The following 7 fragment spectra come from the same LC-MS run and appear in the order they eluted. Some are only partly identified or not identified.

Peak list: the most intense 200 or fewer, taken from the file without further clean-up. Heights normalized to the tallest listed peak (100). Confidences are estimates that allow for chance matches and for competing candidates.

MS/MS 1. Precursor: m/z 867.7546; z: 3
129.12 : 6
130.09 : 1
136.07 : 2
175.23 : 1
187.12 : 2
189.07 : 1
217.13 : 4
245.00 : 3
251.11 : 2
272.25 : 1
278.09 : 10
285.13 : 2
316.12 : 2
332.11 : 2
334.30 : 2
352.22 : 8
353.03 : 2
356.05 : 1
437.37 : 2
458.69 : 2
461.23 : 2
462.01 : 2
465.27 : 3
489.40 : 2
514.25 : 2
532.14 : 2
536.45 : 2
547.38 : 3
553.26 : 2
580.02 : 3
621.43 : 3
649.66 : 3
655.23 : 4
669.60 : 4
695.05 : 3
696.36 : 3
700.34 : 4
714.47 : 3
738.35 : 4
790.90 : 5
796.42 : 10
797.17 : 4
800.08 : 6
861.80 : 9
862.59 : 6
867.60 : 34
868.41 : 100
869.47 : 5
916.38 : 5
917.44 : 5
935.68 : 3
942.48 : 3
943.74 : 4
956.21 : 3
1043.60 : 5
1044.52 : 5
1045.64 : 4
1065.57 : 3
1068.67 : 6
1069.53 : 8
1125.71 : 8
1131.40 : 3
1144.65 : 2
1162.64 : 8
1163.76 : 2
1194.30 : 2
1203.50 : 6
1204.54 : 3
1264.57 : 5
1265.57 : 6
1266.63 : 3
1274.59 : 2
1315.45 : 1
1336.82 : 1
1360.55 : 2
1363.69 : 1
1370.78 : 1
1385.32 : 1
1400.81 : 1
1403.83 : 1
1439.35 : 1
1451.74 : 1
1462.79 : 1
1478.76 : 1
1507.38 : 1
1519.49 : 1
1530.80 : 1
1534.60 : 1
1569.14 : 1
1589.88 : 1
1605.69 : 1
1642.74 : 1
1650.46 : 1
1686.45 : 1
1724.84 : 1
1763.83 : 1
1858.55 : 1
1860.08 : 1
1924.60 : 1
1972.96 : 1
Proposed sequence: LTHLSSGKEIGNVGYQSEGHLDCR via the M+1 peak
Reliability: tentative
Other possibilities: LTHLSSGKEIGN(+0.98)VGYQSEGHLDCR (doubtful); LTHLSSGKEIGNVGYQ(+0.98)SEGHLDCR (doubtful)
What each peak is under the best match: 136.07 immonium Y; 175.23 y1; 187.12 a2; 278.09 y2; 334.30 b3-H2O; 352.22 b3; 353.03 b3 iso1; 437.37 a4; 458.69 y8²⁺; 465.27 b4; 696.36 b7; 700.34 y6; 796.42 y22³⁺ or a8; 861.80 p-H2O³⁺; 916.38 y8; 1044.52 y9; 1045.64 y9 iso1; 1068.67 y20²⁺; 1264.57 y11; 1336.82 b13; 1363.69 y12; 1534.60 y14

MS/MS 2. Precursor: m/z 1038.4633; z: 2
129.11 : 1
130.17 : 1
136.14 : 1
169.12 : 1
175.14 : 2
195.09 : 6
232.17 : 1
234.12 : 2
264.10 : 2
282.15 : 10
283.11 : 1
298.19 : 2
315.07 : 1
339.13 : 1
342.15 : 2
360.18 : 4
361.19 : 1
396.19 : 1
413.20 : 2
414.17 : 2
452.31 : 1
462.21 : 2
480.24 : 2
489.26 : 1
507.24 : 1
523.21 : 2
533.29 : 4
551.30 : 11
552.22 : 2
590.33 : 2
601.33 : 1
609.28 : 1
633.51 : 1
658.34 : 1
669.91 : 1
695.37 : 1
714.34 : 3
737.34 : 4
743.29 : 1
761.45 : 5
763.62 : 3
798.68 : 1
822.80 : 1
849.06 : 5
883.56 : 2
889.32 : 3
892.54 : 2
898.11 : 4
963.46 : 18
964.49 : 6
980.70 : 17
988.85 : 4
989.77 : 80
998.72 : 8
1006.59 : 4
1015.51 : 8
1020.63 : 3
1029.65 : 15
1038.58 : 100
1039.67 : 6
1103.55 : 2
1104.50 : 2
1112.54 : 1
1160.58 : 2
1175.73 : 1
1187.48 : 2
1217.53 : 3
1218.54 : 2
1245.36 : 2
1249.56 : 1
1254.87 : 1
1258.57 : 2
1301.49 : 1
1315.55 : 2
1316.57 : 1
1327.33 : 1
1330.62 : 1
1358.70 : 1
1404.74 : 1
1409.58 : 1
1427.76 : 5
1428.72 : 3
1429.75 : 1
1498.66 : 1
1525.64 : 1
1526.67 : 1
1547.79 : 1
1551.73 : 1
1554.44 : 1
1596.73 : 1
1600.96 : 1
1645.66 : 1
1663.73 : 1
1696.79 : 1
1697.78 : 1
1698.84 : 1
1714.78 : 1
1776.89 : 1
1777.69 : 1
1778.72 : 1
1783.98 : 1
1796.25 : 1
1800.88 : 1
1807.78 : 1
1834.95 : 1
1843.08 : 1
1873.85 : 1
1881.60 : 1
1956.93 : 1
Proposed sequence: HGSPTAPIGAGS(+79.97)PEFTEQGR
Reliability: confident
What each peak is: 175.14 y1; 195.09 b2; 264.10 b3-H2O; 282.15 b3; 342.15 y3-H2O; 360.18 y3; 480.24 b5; 523.21 a6; 533.29 b6-H2O; 551.30 b6; 552.22 b6 iso1; 590.33 y5; 714.34 y14-H3PO4²⁺; 737.34 y6; 761.45 b8; 763.62 y14²⁺; 849.06 y17-H3PO4²⁺; 892.54 y18-H3PO4²⁺; 898.11 y17²⁺; 963.46 y8; 964.49 y8 iso1; 989.77 p-H3PO4²⁺; 1015.51 b12-H3PO4; 1029.65 p-H2O²⁺; 1112.54 b13-H3PO4; 1160.58 y11-H3PO4; 1217.53 y12-H3PO4; 1218.54 y12-H3PO4 iso1; 1258.57 y11; 1315.55 y12; 1316.57 y12 iso1; 1330.62 y13-H3PO4; 1427.76 y14-H3PO4

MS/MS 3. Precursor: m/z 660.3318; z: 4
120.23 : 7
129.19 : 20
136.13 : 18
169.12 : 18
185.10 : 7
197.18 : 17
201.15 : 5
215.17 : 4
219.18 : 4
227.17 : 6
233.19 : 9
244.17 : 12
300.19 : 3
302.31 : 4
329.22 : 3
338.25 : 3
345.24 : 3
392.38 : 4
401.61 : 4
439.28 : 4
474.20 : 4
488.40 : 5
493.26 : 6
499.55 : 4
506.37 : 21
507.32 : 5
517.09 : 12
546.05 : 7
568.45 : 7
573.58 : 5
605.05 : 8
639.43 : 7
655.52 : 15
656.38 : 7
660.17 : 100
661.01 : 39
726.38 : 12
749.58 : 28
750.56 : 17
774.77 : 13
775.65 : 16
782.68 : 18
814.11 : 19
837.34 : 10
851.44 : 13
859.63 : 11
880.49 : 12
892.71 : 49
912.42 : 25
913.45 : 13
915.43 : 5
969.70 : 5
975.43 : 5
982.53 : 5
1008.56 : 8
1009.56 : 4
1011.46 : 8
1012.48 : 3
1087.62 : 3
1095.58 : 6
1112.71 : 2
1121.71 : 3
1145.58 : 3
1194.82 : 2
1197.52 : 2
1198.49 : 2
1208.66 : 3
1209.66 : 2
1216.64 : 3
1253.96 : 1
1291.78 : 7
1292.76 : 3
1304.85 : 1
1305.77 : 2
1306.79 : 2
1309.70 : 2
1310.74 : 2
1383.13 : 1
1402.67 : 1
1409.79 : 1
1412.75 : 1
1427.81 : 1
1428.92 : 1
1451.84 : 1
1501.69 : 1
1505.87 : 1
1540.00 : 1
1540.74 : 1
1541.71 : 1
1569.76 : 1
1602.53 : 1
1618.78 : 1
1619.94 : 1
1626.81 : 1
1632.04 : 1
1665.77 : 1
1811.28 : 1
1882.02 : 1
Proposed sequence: (+43.01)-SYGRPPPDVEGMTSLKVDNLTYR
Reliability: leaning
What each peak is: 136.13 immonium Y; 338.25 y2; 439.28 y3; 605.05 y10²⁺; 655.52 y11²⁺; 749.58 y13²⁺; 782.68 y21³⁺; 814.11 y14²⁺; 880.49 y7; 912.42 y16-NH3²⁺ or y16-H2O²⁺; 969.70 y17²⁺; 1008.56 y8; 1009.56 y8 iso1; 1121.71 y9; 1208.66 y10; 1209.66 y10 iso1; 1291.78 y11-H2O; 1292.76 y11-H2O iso1; 1309.70 y11; 1310.74 y11 iso1; 1626.81 y14

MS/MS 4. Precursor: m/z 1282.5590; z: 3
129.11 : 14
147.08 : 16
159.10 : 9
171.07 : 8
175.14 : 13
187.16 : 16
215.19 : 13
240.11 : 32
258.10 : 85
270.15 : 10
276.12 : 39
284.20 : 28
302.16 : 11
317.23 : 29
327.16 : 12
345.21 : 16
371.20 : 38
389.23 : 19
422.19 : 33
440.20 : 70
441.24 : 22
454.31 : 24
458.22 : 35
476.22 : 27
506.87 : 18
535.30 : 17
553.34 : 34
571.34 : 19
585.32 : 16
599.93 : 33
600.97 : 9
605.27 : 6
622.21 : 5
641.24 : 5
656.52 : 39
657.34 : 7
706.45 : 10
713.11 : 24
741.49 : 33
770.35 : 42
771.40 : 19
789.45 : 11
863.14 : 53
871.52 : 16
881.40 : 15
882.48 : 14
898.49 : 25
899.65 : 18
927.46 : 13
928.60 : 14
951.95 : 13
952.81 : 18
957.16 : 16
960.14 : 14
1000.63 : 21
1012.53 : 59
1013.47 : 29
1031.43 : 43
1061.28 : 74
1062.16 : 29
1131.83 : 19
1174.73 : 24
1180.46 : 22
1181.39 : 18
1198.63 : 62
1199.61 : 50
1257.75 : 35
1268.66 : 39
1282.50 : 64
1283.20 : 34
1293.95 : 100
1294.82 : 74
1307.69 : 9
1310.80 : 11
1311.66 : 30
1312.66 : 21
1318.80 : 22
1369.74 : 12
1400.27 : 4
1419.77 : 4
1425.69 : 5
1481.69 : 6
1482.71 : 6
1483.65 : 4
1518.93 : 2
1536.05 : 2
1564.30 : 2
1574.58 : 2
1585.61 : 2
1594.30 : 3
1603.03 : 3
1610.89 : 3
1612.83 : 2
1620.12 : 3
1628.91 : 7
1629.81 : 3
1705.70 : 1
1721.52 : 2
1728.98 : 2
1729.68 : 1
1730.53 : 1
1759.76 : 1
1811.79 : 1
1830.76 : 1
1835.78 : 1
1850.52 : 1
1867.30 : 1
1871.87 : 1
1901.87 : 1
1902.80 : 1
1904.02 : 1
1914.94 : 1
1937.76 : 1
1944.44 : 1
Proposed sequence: SSTLSLCCGGSNTNSSSSSSSGN(-17.03)M(+15.99)EGLLWNQGQMHGLK
Reliability: doubtful
Other possibilities: SSTLSLCCGGSNTN(-17.03)SSSSSSSGNM(+15.99)EGLLWNQGQMHGLK (doubtful); SSTLSLCCGGSN(-17.03)TNSSSSSSSGNM(+15.99)EGLLWNQGQMHGLK (doubtful)
What each peak is under the best match: 129.11 y1-H2O; 147.08 y1; 159.10 immonium W; 175.14 b2; 258.10 b3-H2O; 276.12 b3; 317.23 y3; 371.20 b4-H2O; 389.23 b4; 454.31 y4; 458.22 b5-H2O; 476.22 b5; 506.87 y9²⁺; 571.34 b6-H2O; 585.32 y5; 599.93 y10²⁺; 656.52 y11²⁺; 713.11 y12²⁺; 741.49 y13²⁺; 770.35 y7; 771.40 y7 iso1; 898.49 y8; 899.65 y8 iso1; 1012.53 y9; 1013.47 y9 iso1; 1198.63 y10; 1199.61 y10 iso1; 1311.66 y11; 1312.66 y11 iso1; 1425.69 y27²⁺; 1610.89 y14; 1620.12 y32-H2O²⁺

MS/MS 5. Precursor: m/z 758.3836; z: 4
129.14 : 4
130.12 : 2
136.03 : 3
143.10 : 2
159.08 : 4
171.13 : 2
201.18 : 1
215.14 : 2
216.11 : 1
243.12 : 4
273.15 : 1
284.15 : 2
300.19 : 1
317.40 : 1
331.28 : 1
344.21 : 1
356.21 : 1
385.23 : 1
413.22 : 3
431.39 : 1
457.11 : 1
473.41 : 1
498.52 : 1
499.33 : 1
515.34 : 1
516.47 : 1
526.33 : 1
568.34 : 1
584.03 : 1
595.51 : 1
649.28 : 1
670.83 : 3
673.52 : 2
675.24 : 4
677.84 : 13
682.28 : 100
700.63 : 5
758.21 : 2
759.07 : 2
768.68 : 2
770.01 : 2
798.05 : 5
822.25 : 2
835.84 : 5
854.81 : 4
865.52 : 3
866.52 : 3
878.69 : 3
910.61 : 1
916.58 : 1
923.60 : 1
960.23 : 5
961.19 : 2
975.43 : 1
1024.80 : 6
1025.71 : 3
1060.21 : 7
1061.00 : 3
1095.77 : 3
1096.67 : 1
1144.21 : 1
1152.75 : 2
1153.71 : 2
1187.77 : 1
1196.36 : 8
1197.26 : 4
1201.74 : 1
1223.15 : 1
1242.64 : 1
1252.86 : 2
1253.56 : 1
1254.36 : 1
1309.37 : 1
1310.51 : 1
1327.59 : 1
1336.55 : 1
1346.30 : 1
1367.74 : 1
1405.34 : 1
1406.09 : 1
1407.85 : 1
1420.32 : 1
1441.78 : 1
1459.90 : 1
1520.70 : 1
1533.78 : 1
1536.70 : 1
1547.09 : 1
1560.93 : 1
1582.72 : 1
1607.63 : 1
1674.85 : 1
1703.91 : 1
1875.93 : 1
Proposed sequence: LTTLRPGGAQ(+0.98)DPEHKMVSQASDIQGAGHK
Reliability: doubtful
Other possibilities: LTTLRPGGAQDPEHKMVSQASDIQGAGHK via the M+1 peak (doubtful); LTTLRPGGAQDPEHKMVSQ(+0.98)ASDIQGAGHK (doubtful); LTTLRPGGAQDPEHKMVSQASDIQ(+0.98)GAGHK (doubtful)
What each peak is under the best match: 129.14 y1-H2O; 215.14 b2; 413.22 y8²⁺; 677.84 b19-NH3³⁺ or b19-H2O³⁺; 682.28 b6; 770.01 y15-H2O²⁺; 854.81 b24³⁺; 1024.80 b19²⁺; 1060.21 b20²⁺

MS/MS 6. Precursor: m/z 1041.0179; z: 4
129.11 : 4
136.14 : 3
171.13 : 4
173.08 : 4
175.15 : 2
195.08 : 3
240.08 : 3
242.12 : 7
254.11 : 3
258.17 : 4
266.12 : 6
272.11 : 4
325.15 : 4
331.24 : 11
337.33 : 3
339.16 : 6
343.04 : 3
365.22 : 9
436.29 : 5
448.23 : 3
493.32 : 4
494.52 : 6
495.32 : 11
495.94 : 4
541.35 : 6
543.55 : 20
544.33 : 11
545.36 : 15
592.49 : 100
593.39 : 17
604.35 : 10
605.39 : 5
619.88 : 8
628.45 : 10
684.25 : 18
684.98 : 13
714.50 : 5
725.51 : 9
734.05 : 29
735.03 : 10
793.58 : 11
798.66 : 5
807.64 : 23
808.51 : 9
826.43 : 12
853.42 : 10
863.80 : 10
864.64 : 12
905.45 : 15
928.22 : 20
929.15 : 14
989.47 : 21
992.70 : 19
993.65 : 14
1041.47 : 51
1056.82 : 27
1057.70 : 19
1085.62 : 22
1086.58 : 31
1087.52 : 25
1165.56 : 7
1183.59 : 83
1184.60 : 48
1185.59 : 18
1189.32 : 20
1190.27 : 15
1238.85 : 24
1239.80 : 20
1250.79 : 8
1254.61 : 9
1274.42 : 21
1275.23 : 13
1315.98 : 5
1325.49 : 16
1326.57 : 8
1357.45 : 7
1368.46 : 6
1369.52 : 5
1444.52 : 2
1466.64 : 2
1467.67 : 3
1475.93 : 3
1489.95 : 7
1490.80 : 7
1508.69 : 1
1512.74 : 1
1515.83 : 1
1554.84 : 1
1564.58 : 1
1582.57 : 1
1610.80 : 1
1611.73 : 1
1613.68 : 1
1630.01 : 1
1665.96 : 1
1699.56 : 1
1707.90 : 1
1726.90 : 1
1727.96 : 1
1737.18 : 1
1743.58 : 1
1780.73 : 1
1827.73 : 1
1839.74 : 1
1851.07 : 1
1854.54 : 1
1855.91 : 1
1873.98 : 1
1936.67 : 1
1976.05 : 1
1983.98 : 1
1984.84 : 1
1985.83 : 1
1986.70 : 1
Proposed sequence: RQAFTPSSTMMEVFLQEKPPAVATSTAAPPPPS(+79.97)SPLPSK
Reliability: tentative
Other possibilities: RQAFTPSSTMMEVFLQEKPPAVATSTAAPPPPSS(+79.97)PLPSK (tentative)
What each peak is under the best match: 331.24 y3; 339.16 b3-NH3; 541.35 y5; 592.49 y11²⁺; 604.35 b5; 605.39 b5 iso1; 619.88 b11²⁺; 628.45 y6; 734.05 b13²⁺; 807.64 b14²⁺; 826.43 b22³⁺; 863.80 b15²⁺; 928.22 y20-H3PO4²⁺ or b16²⁺; 989.47 y9; 992.70 b17²⁺; 1056.82 b18²⁺ or y30-H2O³⁺; 1085.62 y11-H3PO4; 1086.58 y10; 1087.52 y10 iso1; 1165.56 y11-H2O; 1183.59 y11; 1184.60 y11 iso1; 1189.32 b21²⁺; 1238.85 b22²⁺; 1254.61 y12; 1274.42 b23²⁺ or y25²⁺; 1368.46 b25²⁺; 1489.95 b28²⁺; 1855.91 y19; 1983.98 b17; 1984.84 b17 iso1

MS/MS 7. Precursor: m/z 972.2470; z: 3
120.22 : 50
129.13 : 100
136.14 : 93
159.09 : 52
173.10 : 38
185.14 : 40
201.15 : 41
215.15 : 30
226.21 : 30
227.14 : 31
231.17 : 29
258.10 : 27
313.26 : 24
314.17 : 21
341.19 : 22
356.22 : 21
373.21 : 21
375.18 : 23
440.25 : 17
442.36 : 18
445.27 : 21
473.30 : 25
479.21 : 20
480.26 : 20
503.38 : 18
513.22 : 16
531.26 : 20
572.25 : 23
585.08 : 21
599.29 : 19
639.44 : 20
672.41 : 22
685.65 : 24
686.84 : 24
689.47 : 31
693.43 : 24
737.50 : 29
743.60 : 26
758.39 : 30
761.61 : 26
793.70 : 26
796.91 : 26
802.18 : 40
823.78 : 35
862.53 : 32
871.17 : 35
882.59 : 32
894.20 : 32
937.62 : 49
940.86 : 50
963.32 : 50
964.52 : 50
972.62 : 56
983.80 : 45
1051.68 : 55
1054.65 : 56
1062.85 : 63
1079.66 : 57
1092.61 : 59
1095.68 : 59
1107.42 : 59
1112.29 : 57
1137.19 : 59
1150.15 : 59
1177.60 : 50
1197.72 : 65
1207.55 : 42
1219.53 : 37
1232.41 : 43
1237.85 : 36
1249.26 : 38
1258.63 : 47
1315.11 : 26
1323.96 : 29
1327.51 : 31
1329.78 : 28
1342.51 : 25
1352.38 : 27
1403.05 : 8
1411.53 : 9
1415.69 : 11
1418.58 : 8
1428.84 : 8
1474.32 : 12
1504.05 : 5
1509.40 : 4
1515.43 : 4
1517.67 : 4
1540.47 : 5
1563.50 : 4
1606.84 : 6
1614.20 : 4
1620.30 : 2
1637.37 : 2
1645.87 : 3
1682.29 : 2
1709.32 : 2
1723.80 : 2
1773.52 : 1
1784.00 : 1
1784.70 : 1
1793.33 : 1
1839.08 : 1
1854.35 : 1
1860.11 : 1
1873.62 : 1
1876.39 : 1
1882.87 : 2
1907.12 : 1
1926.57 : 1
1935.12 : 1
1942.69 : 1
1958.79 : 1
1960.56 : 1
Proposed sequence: no peptide assigned

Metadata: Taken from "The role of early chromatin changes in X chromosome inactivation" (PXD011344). Sample species: Mus musculus. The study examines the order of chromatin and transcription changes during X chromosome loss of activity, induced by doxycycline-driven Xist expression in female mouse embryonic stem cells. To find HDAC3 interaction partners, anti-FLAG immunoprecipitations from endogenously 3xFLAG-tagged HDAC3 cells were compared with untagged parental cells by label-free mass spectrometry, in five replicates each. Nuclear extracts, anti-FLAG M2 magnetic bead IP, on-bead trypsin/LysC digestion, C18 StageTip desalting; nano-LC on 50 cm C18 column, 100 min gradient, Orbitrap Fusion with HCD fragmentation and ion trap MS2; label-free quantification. Recorded for this sample: strain: TX1072 female embryonic stem cell line or derived clone; material: embryonic stem cell nuclear extract; extract: anti-FLAG immunoprecipitation, on-bead digest. Proteins were subjected to digestion with trypsin. For these measurements the instrument was Orbitrap Fusion and fragmentation was done by HCD. Low-resolution MS/MS; allow 0.5 m/z on fragment masses.